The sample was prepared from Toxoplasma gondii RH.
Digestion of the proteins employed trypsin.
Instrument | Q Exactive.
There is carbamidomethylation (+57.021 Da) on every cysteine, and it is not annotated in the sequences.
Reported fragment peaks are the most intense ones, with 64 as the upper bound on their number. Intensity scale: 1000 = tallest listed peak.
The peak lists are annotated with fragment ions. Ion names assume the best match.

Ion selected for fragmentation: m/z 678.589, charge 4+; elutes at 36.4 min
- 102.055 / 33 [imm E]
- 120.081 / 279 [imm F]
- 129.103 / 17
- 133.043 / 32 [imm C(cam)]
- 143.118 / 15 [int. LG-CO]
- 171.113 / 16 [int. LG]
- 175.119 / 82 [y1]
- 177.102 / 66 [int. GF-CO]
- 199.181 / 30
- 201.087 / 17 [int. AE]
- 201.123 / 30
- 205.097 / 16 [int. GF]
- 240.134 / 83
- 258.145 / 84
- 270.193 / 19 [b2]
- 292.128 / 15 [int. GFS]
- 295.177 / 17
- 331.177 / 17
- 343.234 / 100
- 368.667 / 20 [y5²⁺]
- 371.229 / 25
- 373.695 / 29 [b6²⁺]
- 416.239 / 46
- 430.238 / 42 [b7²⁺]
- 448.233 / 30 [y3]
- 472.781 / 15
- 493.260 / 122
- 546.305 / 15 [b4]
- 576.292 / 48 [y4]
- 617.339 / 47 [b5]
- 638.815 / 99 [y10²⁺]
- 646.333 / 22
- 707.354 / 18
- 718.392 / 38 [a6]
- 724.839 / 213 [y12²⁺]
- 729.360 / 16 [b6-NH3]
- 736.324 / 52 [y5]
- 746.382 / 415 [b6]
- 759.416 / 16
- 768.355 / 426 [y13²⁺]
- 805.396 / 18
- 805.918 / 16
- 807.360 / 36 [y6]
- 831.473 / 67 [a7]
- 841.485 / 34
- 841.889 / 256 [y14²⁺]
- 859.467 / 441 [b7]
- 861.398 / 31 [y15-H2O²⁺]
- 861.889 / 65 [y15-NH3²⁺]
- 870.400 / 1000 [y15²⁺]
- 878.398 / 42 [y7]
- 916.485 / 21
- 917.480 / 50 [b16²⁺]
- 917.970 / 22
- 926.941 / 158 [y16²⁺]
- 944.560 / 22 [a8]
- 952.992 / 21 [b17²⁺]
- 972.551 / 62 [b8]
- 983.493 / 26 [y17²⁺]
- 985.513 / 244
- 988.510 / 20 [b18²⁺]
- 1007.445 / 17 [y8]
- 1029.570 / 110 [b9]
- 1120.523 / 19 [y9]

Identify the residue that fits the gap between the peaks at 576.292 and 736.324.
A residue mass of 160.031, that of cysteine (C) with carbamidomethylation, matches the observed gap of 160.032.

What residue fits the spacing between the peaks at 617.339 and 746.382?
Taking the difference yields 129.043, in agreement with glutamate (E), residue mass 129.043.

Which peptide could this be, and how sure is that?
- LREFAELLGFSGDRLEAACQCIR, probability 99%

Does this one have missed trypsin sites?
2: after R2 and R14.

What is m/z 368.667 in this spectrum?
The signal at m/z 368.667 corresponds to y5²⁺, namely the last 5 residues (CQCIR), charge 2+.